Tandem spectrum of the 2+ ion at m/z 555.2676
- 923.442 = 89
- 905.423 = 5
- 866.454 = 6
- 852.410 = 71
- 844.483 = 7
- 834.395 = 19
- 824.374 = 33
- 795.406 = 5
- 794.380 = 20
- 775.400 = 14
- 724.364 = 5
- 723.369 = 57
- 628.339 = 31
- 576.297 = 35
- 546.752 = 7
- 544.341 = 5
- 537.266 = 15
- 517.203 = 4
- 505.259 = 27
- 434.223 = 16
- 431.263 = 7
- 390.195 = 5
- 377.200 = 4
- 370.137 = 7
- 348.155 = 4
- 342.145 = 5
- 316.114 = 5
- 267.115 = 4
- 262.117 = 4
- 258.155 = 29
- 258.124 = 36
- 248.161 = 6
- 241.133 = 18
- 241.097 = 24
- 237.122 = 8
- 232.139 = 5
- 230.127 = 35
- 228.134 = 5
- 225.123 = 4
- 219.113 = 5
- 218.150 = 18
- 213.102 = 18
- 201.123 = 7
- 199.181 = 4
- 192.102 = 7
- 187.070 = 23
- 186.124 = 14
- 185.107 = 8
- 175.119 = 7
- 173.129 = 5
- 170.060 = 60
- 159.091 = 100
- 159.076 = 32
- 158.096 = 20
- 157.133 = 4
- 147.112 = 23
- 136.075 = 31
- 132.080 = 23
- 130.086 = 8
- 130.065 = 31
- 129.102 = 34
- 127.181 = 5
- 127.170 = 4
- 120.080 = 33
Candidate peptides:
#1 WAEFAASEAK, confident
Modified residues: none; Precursor error: +1.6 ppm; Explained intensity: 55%; Backbone bonds with an ion: 8 of 9; Neutral mass: 1108.521 Da; Order not shown by the fragments: S7-E8
Ion assignments: F immonium = 120.080, y1-H2O = 129.102, y1-NH3 = 130.086, y1 = 147.112, internal AS = 159.076, W immonium = 159.091, y2-NH3 = 201.123, y2 = 218.150, internal FA = 219.113, a2 = 230.127, b2 = 258.124, internal AEF = 348.155, y4 = 434.223, y5 = 505.259, p-NH3^2+ = 546.752, y6 = 576.297, y7 = 723.369, y8-H2O = 834.395, y8 = 852.410, y9-H2O = 905.423, y9 = 923.442

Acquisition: The proteins had been digested by trypsin. Fragmentation = HCD.